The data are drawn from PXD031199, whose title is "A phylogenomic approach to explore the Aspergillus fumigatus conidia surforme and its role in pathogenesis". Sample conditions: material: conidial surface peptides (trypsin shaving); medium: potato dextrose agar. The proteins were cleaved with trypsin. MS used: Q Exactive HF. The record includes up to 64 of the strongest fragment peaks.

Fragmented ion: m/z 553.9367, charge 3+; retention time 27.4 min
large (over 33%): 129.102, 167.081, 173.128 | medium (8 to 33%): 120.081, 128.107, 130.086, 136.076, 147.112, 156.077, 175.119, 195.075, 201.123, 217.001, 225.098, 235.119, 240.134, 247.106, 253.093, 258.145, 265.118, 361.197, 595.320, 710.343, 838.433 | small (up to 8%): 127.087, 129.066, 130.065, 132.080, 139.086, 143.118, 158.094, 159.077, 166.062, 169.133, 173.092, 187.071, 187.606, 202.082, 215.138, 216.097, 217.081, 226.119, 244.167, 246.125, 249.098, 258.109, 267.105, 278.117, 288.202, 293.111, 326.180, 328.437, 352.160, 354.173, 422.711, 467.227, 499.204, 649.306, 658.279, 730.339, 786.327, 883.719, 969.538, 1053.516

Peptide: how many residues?
It has 13 residues.

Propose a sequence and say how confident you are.
1) SLEYNSQKDYREK: 0.99

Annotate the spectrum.
y1-H2O+ (129.102) | y1-NH3+ (130.086) | imm(Y) (136.076) | y1+ (147.112) | a2+ (173.128) | b2+ (201.123) | y2-H2O+ (258.145) | y4+ (595.320) | y5+ (710.343) | y11++ (730.339) | y6+ (838.433) | y8+ (1053.516)

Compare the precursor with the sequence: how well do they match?
The calculated m/z comes out at 553.9373, for an error of -1.0 ppm.